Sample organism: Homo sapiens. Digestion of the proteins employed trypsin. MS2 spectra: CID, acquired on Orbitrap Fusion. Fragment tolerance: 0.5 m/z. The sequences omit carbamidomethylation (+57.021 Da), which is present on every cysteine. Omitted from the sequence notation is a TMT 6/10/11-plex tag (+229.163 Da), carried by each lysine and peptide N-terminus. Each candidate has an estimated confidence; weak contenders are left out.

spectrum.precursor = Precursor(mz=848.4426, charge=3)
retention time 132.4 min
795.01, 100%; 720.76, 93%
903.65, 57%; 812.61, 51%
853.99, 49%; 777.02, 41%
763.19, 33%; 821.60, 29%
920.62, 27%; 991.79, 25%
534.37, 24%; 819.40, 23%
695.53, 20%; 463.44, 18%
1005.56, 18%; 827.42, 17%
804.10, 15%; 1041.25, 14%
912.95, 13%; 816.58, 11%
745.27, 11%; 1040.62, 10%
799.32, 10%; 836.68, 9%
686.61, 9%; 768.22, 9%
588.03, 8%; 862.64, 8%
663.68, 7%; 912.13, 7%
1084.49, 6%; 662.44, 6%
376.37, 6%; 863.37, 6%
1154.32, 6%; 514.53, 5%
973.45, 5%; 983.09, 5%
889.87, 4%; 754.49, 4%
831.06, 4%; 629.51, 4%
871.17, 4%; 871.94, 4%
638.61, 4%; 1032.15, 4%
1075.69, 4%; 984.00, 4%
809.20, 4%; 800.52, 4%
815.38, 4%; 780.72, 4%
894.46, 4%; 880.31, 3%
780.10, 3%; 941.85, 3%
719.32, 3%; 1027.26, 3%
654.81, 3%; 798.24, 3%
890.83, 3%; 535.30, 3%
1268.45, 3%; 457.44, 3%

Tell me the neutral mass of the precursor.
It is 2542.306 Da, since (m/z − 1.00728) × 3 gives that value.

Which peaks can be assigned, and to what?
y1+ +K 376.37 | y2+ +S 463.44 | y3+ +A 534.37 | y4+ +W 720.76 | y5+ +V 819.40 | y6+ +T 920.62 | y7+ +A 991.79 | b4+ 662.44 | b5+ +H 799.32 | b6++ +N 457.44 | b7++ +N 514.53 | b8++ +M(+15.99) 588.03 | b9++ +T 638.61 | b10++ +N 695.53 | b11++ +Y 777.02 | b12++ +A 812.61 | b14++ +TV 912.95 | b15++ +W 1005.56 | b16++ +A 1041.25 | b10-H2O++ 686.61 | b11-H2O++ 768.22 | b13-H2O++ 853.99 | b14-H2O++ or y6-NH3+ 903.65 | y3+ M+1 535.30 | b5+ M+1 800.52

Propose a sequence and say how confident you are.
LFTAHNNM(+15.99)TNYATVWASK (confidence 99%)

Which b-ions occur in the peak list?
b4, b5, b6, b7, b8, b9, b10, b11, b12, b14, b15 and b16.

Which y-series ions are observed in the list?
y1, y2, y3, y4, y5, y6 and y7.